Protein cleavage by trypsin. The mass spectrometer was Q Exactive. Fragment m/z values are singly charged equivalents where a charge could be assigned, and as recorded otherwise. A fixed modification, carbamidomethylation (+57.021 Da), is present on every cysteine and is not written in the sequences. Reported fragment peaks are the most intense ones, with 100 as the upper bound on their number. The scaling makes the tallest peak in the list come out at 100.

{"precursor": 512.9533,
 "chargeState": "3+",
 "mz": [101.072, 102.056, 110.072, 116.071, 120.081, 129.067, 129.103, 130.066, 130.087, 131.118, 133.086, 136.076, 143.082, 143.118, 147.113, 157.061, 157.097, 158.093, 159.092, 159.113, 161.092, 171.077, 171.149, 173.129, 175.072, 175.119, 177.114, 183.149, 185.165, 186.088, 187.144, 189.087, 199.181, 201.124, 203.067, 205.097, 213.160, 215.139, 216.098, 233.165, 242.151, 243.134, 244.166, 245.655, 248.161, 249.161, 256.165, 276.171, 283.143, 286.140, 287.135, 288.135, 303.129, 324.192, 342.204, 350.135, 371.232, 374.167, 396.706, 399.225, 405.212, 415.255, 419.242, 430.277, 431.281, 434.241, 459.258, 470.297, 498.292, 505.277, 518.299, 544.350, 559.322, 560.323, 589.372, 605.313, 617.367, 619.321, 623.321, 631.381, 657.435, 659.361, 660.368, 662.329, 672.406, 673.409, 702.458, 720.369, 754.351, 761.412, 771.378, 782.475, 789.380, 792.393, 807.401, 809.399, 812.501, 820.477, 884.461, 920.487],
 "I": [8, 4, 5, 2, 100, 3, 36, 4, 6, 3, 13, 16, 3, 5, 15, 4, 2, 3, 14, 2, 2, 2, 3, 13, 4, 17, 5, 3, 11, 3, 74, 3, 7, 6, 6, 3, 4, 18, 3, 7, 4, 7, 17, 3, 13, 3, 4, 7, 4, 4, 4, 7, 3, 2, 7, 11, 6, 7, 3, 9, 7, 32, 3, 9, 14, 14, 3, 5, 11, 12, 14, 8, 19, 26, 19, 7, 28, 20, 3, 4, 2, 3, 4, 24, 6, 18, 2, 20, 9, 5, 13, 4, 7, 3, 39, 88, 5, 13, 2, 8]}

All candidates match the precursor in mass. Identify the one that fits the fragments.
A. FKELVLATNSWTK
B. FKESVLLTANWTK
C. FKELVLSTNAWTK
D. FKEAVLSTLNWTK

C, namely FKELVLSTNAWTK. Matches (b and y ions) = 9 for A, 7 for B, 12 for C and 5 for D.

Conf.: 0.99
Peak identities: immonium E (102.056) | y2-17^2 (116.071) | immonium F (120.081) | y1-18 (129.103) | y1-17 (130.087) | y1 (147.113) | immonium W (159.092) | y2 (248.161) | b2 (276.171) | int. TNA (287.135) | int. STN (303.129) | int. ELV-18 (324.192) | int. ELV (342.204) | int. KEL (371.232) | int. STNA (374.167) | b3 (405.212) | y3 (434.241) | int. KELV (470.297) | y4 (505.277) | b4 (518.299) | a5 (589.372) | b5 (617.367) | y5 (619.321) | y6 (720.369) | y7 (807.401) | y8 (920.487)